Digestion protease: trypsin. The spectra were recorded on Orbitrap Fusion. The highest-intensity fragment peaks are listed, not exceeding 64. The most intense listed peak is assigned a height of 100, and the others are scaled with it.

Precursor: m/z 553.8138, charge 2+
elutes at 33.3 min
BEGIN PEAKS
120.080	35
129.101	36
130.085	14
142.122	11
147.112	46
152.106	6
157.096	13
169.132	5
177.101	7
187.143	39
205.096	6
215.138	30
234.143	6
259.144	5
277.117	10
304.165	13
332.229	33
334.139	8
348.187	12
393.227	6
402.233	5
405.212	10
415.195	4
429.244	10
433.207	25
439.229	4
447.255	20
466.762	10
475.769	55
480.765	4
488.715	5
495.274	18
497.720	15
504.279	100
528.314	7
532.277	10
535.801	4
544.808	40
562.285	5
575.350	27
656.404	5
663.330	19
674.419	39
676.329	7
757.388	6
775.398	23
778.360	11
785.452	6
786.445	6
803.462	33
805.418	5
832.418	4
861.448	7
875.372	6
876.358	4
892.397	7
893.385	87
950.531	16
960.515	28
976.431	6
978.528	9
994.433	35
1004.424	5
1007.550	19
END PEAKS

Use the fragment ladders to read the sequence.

The 2+ precursor at m/z 553.8138 corresponds to a neutral mass of 1105.613 Da.

y series, read from the C-terminus, beginning at water plus a proton (19.018):
y1 147.112: +128.094 = K
y3 332.229: +185.117 = a gap consistent with G + K
y4 447.255: +115.026 = D
y5 575.350: +128.095 = K
y6 674.419: +99.069 = V
y7 803.462: +129.043 = E
y8 950.531: +147.069 = F
y9 1007.550: +57.019 = G
From the last y ion up to MH+: 99.07 = V

b series, N-terminal residue first, counted from a proton (1.007):
b 157.096: +156.089 = a gap consistent with R, or G + V
b 304.165: +147.069 = F
b 433.207: +129.042 = E
b 532.277: +99.070 = V
b 775.398: +243.121 = a gap consistent with D + K, or R + S
b 832.418: +57.020 = G
b 960.515: +128.097 = K
MH+ less water exceeds the last b ion by 128.09, corresponding to K

The peptide that matches is VGFEVKDGKK, with a calculated mass of 1105.613 Da.

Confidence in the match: high, 99%
Peak labels: 147.112 is y1 | 332.229 is y3 | 447.255 is y4 | 575.350 is y5 | 674.419 is y6 | 803.462 is y7 | 402.233 is y7²⁺ | 950.531 is y8 | 475.769 is y8²⁺ | 1007.550 is y9 | 504.279 is y9²⁺ | 157.096 is b2 | 304.165 is b3 | 433.207 is b4 | 532.277 is b5 | 775.398 is b7 | 832.418 is b8 | 960.515 is b9 | 480.765 is b9²⁺ | 130.085 is y1-NH3 | 429.244 is y4-H2O | 656.404 is y6-H2O | 785.452 is y7-H2O | 393.227 is y7-H2O²⁺ | 466.762 is y8-H2O²⁺ | 495.274 is y9-H2O²⁺ | 415.195 is b4-H2O | 757.388 is b7-H2O | 129.101 is a2 | 405.212 is a4 | 544.808 is prec-H2O²⁺ | 177.101 is int GF-CO | 205.096 is int GF | 277.117 is int FE | 334.139 is int GFE | 120.080 is immonium F